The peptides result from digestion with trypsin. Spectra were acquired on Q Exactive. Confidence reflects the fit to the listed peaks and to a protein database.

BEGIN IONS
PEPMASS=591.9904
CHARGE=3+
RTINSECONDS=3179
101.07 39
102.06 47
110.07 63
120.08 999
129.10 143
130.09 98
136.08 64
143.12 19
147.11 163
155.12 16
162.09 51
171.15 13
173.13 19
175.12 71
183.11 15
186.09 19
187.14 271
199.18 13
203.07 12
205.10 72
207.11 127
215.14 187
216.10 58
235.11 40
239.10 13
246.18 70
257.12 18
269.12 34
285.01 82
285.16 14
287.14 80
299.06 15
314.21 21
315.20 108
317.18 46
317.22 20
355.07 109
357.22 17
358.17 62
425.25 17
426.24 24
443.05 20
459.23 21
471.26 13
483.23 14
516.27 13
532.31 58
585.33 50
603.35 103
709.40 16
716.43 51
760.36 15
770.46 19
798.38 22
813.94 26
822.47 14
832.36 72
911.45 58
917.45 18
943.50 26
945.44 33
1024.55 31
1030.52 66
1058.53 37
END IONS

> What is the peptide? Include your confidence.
{"FSDNPRDLLIATNAVK": "99%"}

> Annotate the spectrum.
120.08: immonium F
129.10: y1-H2O
130.09: y1-NH3
147.11: y1
186.09: int(NA)
203.07: int(SD)
207.11: a2
216.10: int(TN)
235.11: b2
246.18: y2
269.12: int(ATN-H2O)
285.16: int(NAV)
287.14: int(ATN)
317.22: y3
358.17: int(ATNA)
483.23: int(DNPR)
532.31: y5
585.33: y6-H2O
603.35: y6
716.43: y7
813.94: y15²⁺
832.36: b7
917.45: a8
945.44: b8
1058.53: b9

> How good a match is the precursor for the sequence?
+4.1 ppm, based on a calculated m/z of 591.9880.